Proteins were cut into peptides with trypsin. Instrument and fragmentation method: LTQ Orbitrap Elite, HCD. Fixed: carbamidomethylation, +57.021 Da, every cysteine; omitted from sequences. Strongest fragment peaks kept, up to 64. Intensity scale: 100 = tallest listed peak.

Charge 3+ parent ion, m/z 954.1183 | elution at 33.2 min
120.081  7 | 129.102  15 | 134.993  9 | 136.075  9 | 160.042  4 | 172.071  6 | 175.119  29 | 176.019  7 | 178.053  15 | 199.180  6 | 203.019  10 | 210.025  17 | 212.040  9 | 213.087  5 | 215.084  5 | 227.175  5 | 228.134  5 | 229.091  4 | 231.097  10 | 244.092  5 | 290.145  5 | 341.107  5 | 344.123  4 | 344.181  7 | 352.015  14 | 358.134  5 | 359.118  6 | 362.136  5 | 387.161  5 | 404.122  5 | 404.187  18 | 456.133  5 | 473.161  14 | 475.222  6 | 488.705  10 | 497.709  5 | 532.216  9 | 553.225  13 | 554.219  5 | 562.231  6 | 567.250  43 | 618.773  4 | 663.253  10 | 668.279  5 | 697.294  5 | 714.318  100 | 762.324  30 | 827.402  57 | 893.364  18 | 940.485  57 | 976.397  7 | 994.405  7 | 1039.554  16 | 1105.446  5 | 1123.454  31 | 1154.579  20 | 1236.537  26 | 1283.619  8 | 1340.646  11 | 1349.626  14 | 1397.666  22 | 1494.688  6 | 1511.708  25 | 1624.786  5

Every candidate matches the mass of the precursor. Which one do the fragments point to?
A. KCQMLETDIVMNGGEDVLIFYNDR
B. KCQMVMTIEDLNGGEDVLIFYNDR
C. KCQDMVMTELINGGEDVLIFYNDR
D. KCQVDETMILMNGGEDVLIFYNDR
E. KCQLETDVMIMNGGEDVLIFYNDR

The answer is C. Series b and y, matched ions: 14 for A, 17 for B, 25 for C, 14 for D and 14 for E.

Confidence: 0.99
Peak labels: 120.08 -> imm F, 136.08 -> imm Y, 172.07 -> int(NG), 175.12 -> y1, 199.18 -> int(LI-CO), 213.09 -> int(TE-H2O), 227.18 -> int(LI), 228.13 -> int(IN), 229.09 -> int(NGG), 231.10 -> int(TE), 244.09 -> int(QD), 290.15 -> y2, 344.18 -> int(TEL), 358.13 -> int(NGGE), 359.12 -> int(GGED), 362.14 -> int(MTE), 387.16 -> y3-NH3, 404.12 -> int(CQD), 404.19 -> y3, 475.22 -> int(MTEL), 488.71 -> b8-H2O 2+, 497.71 -> b8 2+, 532.22 -> b4, 553.23 -> b9-H2O 2+, 562.23 -> b9 2+, 567.25 -> y4, 618.77 -> b10 2+, 663.25 -> b5, 697.29 -> y5-NH3, 714.32 -> y5, 762.32 -> b6, 827.40 -> y6, 893.36 -> b7, 940.49 -> y7, 976.40 -> b8-H2O, 994.41 -> b8, 1039.55 -> y8, 1105.45 -> b9-H2O, 1123.45 -> b9, 1154.58 -> y9, 1236.54 -> b10, 1283.62 -> y10, 1340.65 -> y11, 1349.63 -> b11, 1397.67 -> y12, 1494.69 -> y13-NH3, 1511.71 -> y13, 1624.79 -> y14